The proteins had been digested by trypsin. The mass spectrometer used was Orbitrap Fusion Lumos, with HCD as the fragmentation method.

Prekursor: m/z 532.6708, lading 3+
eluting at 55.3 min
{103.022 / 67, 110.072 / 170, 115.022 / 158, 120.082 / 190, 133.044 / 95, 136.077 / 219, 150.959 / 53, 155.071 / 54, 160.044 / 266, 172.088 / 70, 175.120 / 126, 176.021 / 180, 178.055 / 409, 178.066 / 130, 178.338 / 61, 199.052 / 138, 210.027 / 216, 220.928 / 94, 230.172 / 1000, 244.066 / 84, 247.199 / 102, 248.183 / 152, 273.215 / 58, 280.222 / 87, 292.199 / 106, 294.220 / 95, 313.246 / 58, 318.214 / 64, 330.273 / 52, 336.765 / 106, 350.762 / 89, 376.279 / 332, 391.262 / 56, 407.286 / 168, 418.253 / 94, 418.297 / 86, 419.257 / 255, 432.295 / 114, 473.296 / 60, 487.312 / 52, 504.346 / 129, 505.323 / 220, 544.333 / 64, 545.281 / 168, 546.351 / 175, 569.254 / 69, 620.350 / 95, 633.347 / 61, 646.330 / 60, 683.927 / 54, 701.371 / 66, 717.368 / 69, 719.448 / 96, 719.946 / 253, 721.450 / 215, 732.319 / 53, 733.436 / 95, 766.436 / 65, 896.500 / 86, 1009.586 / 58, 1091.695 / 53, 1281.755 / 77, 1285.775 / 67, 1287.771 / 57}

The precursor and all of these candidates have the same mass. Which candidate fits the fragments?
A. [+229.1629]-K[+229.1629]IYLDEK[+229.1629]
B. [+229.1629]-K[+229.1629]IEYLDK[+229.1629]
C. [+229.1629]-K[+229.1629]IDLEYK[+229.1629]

A = [+229.1629]-K[+229.1629]IYLDEK[+229.1629]. The b and y ion matches total 11 for A, 5 for B and 5 for C.

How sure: 0.99
Ion assignments: Imm-Y = 136.077; cleaved tag = 230.172; b1++ = 294.220; b2++ = 350.762; y1 = 376.279; b3++ = 432.295; y2-H2O = 487.312; y2 = 505.323; b5++ = 546.351; y3 = 620.350; y4 = 733.436; y5 = 896.500; y6 = 1009.586; b5 = 1091.695